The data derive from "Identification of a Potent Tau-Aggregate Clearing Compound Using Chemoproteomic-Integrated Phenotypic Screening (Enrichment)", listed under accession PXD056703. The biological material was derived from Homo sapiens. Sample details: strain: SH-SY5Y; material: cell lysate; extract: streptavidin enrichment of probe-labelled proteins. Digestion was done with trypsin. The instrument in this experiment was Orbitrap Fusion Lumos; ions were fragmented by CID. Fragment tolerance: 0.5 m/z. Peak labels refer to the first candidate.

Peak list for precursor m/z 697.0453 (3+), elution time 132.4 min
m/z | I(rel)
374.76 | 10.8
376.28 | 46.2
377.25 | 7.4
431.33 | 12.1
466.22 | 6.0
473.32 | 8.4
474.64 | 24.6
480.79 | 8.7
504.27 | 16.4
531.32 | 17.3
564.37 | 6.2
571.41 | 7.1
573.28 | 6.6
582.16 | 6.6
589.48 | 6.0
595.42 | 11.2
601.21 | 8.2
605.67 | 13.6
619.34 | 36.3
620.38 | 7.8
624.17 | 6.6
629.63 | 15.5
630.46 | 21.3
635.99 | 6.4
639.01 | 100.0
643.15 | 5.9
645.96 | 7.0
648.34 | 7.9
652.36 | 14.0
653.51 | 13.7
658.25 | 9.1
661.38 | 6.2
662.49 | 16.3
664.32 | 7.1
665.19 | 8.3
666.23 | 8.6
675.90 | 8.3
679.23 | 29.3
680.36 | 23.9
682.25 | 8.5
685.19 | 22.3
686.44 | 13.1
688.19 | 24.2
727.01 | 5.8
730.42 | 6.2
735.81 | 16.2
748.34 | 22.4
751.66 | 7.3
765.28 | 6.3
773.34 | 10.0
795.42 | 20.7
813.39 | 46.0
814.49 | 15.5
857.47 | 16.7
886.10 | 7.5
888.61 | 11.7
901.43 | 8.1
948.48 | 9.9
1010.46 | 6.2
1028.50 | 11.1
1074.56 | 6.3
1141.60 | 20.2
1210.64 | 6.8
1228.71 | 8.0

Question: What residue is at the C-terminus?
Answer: Lysine, i.e. K.

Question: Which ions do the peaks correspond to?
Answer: 376.28 [y1+]; 504.27 [y2+]; 619.34 [y3+]; 748.34 [y4+]; 374.76 [y4++]; 431.33 [y5++]; 948.48 [y6+]; 531.32 [y7++]; 595.42 [y8++]; 639.01 [y9++]; 888.61 [y14++]; 813.39 [b8+]; 1028.50 [b10+]; 1141.60 [b11+]; 571.41 [b11++]; 1228.71 [b12+]; 735.81 [b14++]; 857.47 [b16++]; 730.42 [y4-H2O+]; 686.44 [y10-H2O++]; 682.25 [b7-H2O+]; 795.42 [b8-H2O+]; 1010.46 [b10-H2O+]; 1210.64 [b12-H2O+]; 662.49 [b13-H2O++]; 727.01 [b14-H2O++]; 377.25 [y1+ isotope]; 620.38 [y3+ isotope]; 814.49 [b8+ isotope]

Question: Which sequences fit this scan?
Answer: AELGTDLLSQLSLEDQK[TMT6plex] - 99%

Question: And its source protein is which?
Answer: Structural maintenance of chromosomes protein 3 (SMC3, Q9UQE7), residues 779 to 795.

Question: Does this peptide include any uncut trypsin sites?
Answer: Zero missed sites.